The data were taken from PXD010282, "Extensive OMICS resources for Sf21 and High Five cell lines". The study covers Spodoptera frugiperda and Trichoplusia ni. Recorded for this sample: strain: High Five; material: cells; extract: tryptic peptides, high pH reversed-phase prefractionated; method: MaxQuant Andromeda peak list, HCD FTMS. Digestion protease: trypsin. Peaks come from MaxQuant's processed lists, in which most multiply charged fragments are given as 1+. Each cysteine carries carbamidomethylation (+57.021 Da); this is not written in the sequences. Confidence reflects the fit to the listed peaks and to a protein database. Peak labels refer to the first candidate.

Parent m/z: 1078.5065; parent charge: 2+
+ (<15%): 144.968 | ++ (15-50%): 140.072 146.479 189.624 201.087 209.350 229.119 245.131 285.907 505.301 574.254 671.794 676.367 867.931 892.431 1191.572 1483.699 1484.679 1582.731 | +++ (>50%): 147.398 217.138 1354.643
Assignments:
y5 505.301
y7 676.367
y9 892.431
y12 1191.572
y13 1354.643
y14 1483.699
y15 1582.731
b2 245.131
b5 574.254
a2 217.138
internal AE 201.087
internal EV 229.119
Candidate sequences:
- MLAEEVEYIADSEGNSGTLK (0.90)
PTMs: none
Molecular formula: C91H146N22O36S
Theoretical neutral mass: 2154.9991 Da
Bond coverage: 8 of 19
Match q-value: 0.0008
Protein match: Pre-rRNA-processing protein TSR1 homolog (LOC113502382, A0A7E5WGA3)
Residues: 252-271
Taxon: Trichoplusia ni
Neutral mass: 2154.998 Da
Residues the ladder does not order: M1-L2, A3-E5, I9-D11, S12-E13, G14-N15, S16-K20